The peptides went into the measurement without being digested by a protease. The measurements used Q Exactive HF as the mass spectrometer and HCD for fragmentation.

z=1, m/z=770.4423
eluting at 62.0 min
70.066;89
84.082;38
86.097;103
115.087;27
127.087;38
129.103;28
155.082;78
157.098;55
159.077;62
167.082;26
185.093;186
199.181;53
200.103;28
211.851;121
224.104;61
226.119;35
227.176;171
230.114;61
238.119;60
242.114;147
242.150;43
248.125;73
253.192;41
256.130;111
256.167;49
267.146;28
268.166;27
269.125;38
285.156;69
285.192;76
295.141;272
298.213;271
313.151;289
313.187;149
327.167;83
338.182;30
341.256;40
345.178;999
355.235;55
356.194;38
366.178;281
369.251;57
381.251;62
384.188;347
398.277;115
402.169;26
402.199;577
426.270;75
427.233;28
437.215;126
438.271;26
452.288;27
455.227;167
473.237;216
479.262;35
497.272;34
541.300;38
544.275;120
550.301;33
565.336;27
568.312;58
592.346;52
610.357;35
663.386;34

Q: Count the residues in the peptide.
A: The peptide has 9 residues.

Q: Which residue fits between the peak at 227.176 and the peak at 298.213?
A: The residue mass of alanine (A) is 71.037, which matches the gap of 71.037.

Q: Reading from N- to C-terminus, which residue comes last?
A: The residue is alanine (A).

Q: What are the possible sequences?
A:
  LLAAGPSAA: 0.99

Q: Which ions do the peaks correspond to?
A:
- 345.178: y4
- 402.199: y5
- 384.188: y5-H2O
- 313.151: AGPS internal
- 298.213: b3
- 473.237: y6
- 185.093: PS internal
- 227.176: b2
- 455.227: y6-H2O
- 313.187: LAAG internal
- 242.114: GPS internal
- 544.275: y7
- 398.277: a5
- 256.130: PSA internal
- 86.097: Imm-L/I
- 70.066: Imm-P
- 327.167: y4-H2O
- 155.082: GP internal
- 426.270: b5
- 248.125: y3
- 159.077: SA internal
- 230.114: y3-H2O
- 224.104: GPS-H2O internal
- 238.119: PSA-H2O internal
- 369.251: b4
- 157.098: PS-CO internal
- 199.181: a2
- 592.346: b7-H2O
- 256.167: LAA internal
- 341.256: a4
- 127.087: GP-CO internal
- 226.119: AGP internal
- 610.357: b7
- 663.386: b8-H2O
- 200.103: AAG internal
- 167.082: PS-H2O internal

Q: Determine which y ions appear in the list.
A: y3, y4, y5, y6 and y7.

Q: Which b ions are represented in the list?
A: b2, b3, b4, b5 and b7.

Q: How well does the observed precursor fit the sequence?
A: That is an error of +2.1 ppm, since the calculated m/z is 770.4407.